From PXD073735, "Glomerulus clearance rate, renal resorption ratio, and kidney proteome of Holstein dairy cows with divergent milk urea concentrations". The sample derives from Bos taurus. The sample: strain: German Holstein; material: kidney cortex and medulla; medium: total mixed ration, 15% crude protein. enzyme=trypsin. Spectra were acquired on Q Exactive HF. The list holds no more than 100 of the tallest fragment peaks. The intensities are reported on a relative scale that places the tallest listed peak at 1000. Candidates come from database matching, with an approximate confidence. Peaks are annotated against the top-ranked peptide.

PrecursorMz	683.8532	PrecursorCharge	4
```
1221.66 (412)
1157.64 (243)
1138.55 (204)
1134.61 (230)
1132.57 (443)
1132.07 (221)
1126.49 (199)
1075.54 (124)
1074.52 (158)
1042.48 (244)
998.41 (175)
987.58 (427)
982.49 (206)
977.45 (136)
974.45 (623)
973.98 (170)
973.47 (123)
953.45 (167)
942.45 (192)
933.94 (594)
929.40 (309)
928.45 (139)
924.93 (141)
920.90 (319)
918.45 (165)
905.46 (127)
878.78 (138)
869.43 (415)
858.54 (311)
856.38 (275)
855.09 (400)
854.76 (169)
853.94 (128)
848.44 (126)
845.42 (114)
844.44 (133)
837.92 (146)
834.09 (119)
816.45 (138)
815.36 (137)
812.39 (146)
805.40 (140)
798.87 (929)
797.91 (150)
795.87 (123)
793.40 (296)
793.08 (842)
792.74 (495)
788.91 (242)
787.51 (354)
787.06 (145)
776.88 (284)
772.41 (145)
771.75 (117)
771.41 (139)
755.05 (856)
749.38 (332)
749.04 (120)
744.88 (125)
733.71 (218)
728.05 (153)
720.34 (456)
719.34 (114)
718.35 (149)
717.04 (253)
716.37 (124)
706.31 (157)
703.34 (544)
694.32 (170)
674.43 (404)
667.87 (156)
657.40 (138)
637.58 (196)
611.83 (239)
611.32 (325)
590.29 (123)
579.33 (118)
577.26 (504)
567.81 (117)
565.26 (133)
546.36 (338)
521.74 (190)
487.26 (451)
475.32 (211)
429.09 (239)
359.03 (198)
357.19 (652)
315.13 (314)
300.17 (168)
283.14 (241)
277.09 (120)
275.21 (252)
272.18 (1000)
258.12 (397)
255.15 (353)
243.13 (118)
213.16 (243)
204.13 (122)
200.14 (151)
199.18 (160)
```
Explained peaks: 275.21: y2 +KK; 475.32: y4 +SL; 546.36: y5 +A; 674.43: y6 +Q; 787.51: y7 +L; 858.54: y8 +A; 987.58: y9 +E; 1134.61: y10 +M[Oxidation]; 567.81: y10^2+; 1221.66: y11 +S; 611.32: y11^2+; 667.87: y12^2+ +L; 853.94: y16^2+; 918.45: y17^2+ +E; 982.49: y18^2+ +Q; 717.04: y20^3+ +GK; 1132.07: y21^2+ +N; 755.05: y21^3+; 792.74: y22^3+ +I; 854.76: y23^3+ +W; 357.19: b3 +VAW; 973.47: b18^2+; 657.40: y6-NH3; 579.33: y11-CH4SO^2+; 716.37: y13-H2O^2+; 845.42: y16-NH3^2+; 973.98: y18-NH3^2+; 1138.55: b10-NH3; 929.40: b17-NH3^2+; 793.08: y22^3+ M+1; 855.09: y23^3+ M+1; 1132.57: y21^2+ M+1
Top hit: VAWINGKQEEGAN[Deamidated]LSM[Oxidation]EALQASLKK
Confidence in the match: more likely than not
Alternative assignments: VAWIN[Deamidated]GKQEEGANLSM[Oxidation]EALQASLKK (less likely)
Localization is not certain.
Protein match: Solute carrier family 22 member 6 (SLC22A6, Q864Z3)
Measured neutral mass: 2731.384 Da